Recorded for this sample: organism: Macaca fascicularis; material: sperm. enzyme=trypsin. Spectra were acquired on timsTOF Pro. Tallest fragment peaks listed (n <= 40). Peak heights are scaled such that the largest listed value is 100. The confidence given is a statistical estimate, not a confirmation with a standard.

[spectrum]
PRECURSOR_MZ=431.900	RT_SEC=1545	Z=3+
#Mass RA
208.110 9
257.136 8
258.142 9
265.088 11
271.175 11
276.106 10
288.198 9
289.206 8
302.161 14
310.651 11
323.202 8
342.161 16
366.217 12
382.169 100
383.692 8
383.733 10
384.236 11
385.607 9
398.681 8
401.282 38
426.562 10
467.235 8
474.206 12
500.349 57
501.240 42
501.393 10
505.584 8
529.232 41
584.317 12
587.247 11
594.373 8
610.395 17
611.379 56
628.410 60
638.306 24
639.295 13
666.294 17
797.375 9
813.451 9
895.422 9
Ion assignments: 288.198 is y2, 401.282 is y3, 500.349 is y4, 628.410 is y5, 382.169 is b4, 529.232 is b5, 666.294 is b6, 271.175 is y2-NH3, 611.379 is y5-NH3, 501.240 is a5
Candidates, best first:
- QVGD[-18.0106]FHQVIIR (0.80)
- something unlisted (0.20)
Precursor neutral mass: 1292.678 Da